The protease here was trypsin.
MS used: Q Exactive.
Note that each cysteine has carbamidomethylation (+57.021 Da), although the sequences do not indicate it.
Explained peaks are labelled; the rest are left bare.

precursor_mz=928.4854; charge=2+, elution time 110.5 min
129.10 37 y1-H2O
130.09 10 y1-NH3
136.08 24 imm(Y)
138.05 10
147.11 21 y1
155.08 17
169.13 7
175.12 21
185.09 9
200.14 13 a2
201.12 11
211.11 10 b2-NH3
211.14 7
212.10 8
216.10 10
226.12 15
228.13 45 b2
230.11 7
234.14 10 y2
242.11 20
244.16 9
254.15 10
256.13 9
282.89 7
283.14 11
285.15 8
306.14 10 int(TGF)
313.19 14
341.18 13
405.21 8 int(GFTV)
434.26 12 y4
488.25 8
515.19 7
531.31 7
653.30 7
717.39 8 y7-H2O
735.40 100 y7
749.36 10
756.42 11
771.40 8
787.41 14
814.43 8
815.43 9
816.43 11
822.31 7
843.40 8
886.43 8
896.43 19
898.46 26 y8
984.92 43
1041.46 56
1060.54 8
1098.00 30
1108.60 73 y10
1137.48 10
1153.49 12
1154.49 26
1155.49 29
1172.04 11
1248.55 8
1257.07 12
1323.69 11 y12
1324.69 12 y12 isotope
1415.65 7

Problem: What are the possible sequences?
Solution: VQTGFSQPLYPGFTVSK
Match probability: 99%

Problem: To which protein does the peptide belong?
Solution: Tripartite motif-containing protein 16-like (LOC115586167, A0A671TW55), residues 517 to 533.